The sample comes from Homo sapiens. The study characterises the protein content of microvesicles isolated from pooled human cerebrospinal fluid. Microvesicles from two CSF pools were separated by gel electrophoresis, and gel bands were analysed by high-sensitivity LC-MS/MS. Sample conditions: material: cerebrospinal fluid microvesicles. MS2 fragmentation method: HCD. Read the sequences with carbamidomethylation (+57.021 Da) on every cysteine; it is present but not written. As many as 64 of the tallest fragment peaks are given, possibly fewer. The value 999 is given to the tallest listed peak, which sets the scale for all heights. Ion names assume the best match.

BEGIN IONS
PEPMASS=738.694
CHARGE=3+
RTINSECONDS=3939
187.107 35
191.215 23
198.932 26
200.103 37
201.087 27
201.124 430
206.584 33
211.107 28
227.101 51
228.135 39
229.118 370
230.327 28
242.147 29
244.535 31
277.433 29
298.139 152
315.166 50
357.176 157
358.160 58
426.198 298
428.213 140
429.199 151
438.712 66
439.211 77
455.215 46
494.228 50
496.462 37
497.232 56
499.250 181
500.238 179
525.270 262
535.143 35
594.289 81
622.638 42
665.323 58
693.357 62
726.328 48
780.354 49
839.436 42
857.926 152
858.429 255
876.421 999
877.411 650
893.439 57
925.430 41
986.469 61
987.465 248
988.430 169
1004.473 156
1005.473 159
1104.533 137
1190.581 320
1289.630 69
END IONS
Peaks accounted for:
mz,ion
665.323,y5
876.421,y7 +PN
438.712,y7²⁺
1004.473,y8 +Q
1190.581,y10 +SV
1289.630,y11 +V
857.926,y15²⁺
893.439,y16²⁺ +A
229.118,b2 +DL
358.160,b3 +Q(deam)
429.199,b4 +A
500.238,b5 +A
726.328,b7 +PE
925.430,b9 +AQ
986.469,y8-H2O
987.465,y8-NH3
494.228,y8-NH3²⁺
211.107,b2-H2O
780.354,b8-NH3
201.124,a2
187.107,internal VS
200.103,internal AQ
201.087,internal Q(deam)A
227.101,internal PE
228.135,internal QV
298.139,internal APE
315.166,internal QVS
426.198,internal PEAQ
428.213,internal EAQV
858.429,y15²⁺ 13C
1005.473,y8 13C
Top candidate: DLQ(deam)AAPEAQVSVQPNFQQDK (99%)
Modified residues: deamidation on Q3
Calculated mass: 2213.0600 Da
Explained intensity: 68%
Bond coverage: 10 of 19
Organism: Homo sapiens
Observed mass: 2213.060 Da